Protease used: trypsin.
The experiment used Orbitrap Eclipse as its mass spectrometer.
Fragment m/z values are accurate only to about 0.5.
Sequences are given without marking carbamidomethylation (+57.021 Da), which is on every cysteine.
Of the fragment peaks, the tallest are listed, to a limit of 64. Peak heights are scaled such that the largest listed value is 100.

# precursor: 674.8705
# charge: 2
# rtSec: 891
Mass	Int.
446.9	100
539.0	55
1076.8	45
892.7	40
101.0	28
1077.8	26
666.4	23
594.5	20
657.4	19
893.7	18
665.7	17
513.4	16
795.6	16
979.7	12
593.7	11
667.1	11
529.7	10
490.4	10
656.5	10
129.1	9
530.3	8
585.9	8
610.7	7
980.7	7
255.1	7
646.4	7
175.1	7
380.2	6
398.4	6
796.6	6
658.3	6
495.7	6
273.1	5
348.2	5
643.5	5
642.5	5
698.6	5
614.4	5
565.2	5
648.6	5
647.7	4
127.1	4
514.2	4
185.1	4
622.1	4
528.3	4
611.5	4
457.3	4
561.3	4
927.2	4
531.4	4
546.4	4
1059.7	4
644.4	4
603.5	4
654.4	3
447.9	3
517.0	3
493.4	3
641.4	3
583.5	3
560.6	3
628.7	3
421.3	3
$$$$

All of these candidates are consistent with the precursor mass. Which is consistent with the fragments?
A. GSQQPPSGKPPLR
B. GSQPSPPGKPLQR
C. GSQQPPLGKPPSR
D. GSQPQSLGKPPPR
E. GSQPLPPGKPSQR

Best fit: B
Count of matched b and y ions: 8 for A, 15 for B, 9 for C, 11 for D and 7 for E.

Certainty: 0.99
Peak labels: 127.1 b2-H2O, 175.1 y1, 255.1 b3-H2O, 273.1 b3, 446.9 y8++, 457.3 b5, 490.4 y9++, 513.4 y4, 514.2 y4 isotope, 539.0 y10++, 641.4 y5, 665.7 prec-H2O++, 698.6 y6, 795.6 y7, 796.6 y7 isotope, 892.7 y8, 893.7 y8 isotope, 979.7 y9, 980.7 y9 isotope, 1059.7 y10-NH3, 1076.8 y10, 1077.8 y10 isotope